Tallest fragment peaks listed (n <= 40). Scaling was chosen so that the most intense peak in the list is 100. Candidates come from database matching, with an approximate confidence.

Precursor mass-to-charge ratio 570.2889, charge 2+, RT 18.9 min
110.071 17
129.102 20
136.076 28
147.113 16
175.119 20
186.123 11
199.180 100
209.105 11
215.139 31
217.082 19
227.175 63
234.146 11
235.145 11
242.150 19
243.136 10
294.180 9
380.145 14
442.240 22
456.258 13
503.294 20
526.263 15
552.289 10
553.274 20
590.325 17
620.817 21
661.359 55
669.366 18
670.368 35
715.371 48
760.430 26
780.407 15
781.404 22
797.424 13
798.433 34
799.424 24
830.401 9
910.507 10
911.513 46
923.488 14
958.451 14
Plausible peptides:
* TDYVASSIQR [0.99]
Modified residues: none
Molecular formula: C48H78N14O18
Bond coverage: 6 of 9
Precursor neutral mass: 1138.563 Da
Order not fixed by the main ion series: T1-D2, S7-Q9
Fragment ions:
y1+ +R 175.119
y4+ +SIQ 503.294
y5+ +S 590.325
y6+ +A 661.359
y7+ +V 760.430
y8+ +Y 923.488
b2+ +TD 217.082
b3+ +Y 380.145
imm. Y 136.076

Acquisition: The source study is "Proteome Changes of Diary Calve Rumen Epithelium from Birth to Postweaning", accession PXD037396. The sample originates from Bos taurus. Sample details: strain: Holstein; material: rumen epithelium. Cleavage enzyme: trypsin. Instrument used: Q Exactive HF. Fragmentation used: HCD.